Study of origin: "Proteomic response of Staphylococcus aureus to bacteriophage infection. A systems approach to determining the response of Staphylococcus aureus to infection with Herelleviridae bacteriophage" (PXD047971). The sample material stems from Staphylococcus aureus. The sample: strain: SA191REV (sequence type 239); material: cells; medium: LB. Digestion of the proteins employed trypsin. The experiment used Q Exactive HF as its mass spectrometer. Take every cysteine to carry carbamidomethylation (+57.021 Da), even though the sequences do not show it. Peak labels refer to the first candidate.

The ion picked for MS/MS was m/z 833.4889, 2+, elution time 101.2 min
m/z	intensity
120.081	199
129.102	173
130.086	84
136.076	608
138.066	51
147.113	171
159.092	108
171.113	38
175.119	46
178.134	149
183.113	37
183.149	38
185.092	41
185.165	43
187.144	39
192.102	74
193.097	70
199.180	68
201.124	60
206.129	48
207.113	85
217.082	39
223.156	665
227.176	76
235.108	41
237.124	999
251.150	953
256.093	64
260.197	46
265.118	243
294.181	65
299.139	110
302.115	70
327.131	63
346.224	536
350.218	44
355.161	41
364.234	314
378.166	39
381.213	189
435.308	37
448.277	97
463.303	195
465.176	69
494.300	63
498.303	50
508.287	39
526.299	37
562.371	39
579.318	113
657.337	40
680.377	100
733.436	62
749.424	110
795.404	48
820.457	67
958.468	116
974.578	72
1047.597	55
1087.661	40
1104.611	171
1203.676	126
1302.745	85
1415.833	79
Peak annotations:
- y1 +K, 147.11
- y2 +I, 260.20
- y4 +ST, 448.28
- y5 +M, 579.32
- y7 +GL, 749.42
- y8 +A, 820.46
- y11 +GGL, 1047.60
- y12 +G, 1104.61
- y13 +V, 1203.68
- y14 +V, 1302.75
- y15 +I, 1415.83
- b2 +HL, 251.15
- b3 +I, 364.23
- b4 +V, 463.30
- b5 +V, 562.37
- b8 +GGG, 733.44
- b11 +LAG, 974.58
- b12 +L, 1087.66
- y1-H2O, 129.10
- y1-NH3, 130.09
- b3-H2O, 346.22
- a2, 223.16
- a4, 435.31
- internal GL, 171.11
- internal LI-CO, 199.18
- internal LI, 227.18
First choice: HLIVVGGGLAGLMSTIK
Probability correct: 99%
Modified residues: none
Theoretical neutral mass: 1664.9647 Da
Share of listed intensity explained: 51%
Bond coverage: 13 of 16
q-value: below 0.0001
Order not fixed by the main ion series: H1-L2, S14-T15